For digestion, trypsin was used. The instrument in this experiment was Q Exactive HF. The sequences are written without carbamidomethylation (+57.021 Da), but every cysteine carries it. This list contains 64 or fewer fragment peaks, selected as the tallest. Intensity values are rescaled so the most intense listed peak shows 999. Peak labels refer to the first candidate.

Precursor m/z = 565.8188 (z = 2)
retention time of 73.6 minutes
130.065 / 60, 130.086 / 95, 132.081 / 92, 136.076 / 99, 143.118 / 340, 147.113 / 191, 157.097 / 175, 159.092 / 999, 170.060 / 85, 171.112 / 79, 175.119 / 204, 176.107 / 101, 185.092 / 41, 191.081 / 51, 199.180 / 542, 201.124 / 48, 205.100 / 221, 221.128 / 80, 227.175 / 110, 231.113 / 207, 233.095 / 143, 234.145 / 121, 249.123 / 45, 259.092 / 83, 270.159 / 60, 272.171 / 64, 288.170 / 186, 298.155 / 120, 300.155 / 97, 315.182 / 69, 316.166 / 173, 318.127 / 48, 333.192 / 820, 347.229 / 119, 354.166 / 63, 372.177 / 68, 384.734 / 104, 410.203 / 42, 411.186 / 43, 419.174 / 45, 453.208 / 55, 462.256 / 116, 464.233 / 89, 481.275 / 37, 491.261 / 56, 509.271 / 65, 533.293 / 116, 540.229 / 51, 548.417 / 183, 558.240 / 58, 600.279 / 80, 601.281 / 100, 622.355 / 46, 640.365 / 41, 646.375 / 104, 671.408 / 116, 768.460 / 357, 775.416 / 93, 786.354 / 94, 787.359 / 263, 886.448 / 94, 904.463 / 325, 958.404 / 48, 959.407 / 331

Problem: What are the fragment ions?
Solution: 147.113 (y1 +K), 234.145 (y2 +S), 347.229 (y3 +L), 462.256 (y4 +D), 533.293 (y5 +A), 646.375 (y6 +L), 775.416 (y7 +E), 904.463 (y8 +E), 509.271 (y9++ +I), 227.175 (b2 +LI), 130.086 (y1-NH3), 315.182 (y6-NH3++), 886.448 (y8-H2O), 199.180 (a2), 300.155 (LAD internal), 354.166 (IEE-H2O internal), 372.177 (IEE internal)

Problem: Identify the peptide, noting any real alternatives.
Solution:
  LIEELADLSK (confidence 0.99)
Likely co-fragmented peptide: AVGDWFYDR/2 at m/z 564.76, with 171.112 (b2), 175.119 (y1), 453.208 (y3), 600.279 (y4), 786.354 (y5), 958.404 (y7)